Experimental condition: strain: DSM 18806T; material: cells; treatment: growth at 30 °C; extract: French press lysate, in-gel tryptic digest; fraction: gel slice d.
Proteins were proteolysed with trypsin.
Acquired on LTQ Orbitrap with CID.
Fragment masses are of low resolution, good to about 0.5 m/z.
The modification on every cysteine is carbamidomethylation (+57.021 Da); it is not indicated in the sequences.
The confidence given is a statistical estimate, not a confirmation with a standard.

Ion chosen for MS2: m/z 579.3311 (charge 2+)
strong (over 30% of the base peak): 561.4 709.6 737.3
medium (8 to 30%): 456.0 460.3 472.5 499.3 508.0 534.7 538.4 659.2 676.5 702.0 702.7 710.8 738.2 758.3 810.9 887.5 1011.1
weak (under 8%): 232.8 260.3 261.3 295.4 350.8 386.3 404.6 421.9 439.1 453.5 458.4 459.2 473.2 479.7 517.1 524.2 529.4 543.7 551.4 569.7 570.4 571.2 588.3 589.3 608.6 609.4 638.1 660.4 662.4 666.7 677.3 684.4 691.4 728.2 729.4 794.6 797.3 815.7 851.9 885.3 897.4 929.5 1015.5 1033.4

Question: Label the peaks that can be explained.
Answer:
m/z 260.3: y2 +IK
m/z 460.3: y4 +SL
m/z 589.3: y5 +E
m/z 887.5: y8 +NAL
m/z 1015.5: y9 +Q
m/z 456.0: b5
m/z 684.4: y6-18
m/z 499.3: y9-18^2
m/z 439.1: b5-17

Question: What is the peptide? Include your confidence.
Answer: AAQNALESLIK
Probability correct: 99%

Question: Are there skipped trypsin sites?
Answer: The peptide contains none.